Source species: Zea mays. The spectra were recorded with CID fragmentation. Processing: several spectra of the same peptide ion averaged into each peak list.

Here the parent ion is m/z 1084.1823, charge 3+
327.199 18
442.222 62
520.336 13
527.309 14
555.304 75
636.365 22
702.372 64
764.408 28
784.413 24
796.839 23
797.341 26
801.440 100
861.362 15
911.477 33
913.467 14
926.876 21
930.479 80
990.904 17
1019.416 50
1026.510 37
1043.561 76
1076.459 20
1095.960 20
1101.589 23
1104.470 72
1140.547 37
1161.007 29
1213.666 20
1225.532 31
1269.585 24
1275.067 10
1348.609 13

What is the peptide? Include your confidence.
{"NVLDIFVEIGLGQMEC[Carbamidomethyl]YENDFEDFLLK": "99%"}

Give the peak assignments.
b3 (327.199); b4 (442.222); y4 (520.336); a5 (527.309); b5 (555.304); b6 (702.372); y6 (764.408); b7-NH3 (784.413); y12++ (796.839); y12++ 13C (797.341); b7 (801.440); y13++ (861.362); y7 (911.477); b8-NH3 (913.467); y14++ (926.876); b8 (930.479); y15++ (990.904); y16++ (1019.416); y8 (1026.510); b9 (1043.561); y18-NH3++ (1095.960); y18++ (1104.470); y9 (1140.547); y19++ (1161.007); b11 (1213.666); y20++ (1225.532); y10 (1269.585); y21++ (1275.067); y22++ (1348.609)